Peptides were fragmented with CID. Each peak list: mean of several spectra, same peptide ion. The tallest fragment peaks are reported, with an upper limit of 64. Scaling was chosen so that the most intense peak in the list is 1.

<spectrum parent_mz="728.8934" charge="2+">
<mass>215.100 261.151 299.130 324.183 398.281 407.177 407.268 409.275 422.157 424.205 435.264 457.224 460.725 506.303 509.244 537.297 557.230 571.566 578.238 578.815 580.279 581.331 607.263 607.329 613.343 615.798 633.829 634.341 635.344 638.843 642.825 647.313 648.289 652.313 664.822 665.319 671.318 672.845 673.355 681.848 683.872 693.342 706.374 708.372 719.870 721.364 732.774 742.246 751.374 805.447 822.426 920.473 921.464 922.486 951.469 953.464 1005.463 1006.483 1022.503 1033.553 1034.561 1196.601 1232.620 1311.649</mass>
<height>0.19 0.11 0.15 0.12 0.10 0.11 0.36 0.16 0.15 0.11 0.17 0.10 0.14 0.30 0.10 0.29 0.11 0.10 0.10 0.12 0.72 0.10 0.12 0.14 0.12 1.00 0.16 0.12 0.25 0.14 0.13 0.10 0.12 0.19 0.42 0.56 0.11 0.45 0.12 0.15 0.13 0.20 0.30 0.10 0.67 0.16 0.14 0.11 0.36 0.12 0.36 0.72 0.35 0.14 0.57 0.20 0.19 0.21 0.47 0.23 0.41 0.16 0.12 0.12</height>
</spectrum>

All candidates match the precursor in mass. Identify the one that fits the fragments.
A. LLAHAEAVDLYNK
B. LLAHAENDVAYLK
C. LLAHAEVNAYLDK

(A)

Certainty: 99%
Interpreted peaks:
261.15 y2 +NK
424.21 y3 +Y
537.30 y4 +L
652.31 y5 +D
751.37 y6 +V
822.43 y7 +A
951.47 y8 +E
1022.50 y9 +A
580.28 y10^2 +H
615.80 y11^2 +A
435.26 b4
506.30 b5 +A
635.34 b6 +E
706.37 b7 +A
805.45 b8 +V
920.47 b9 +D
460.73 b9^2
1033.55 b10 +L
1196.60 b11 +Y
407.18 y3-NH3
1005.46 y9-NH3
647.31 b12-NH3^2
407.27 a4
719.87 precursor-H2O^2
215.10 int VD
921.46 b9 iso1
1006.48 y9-NH3 iso1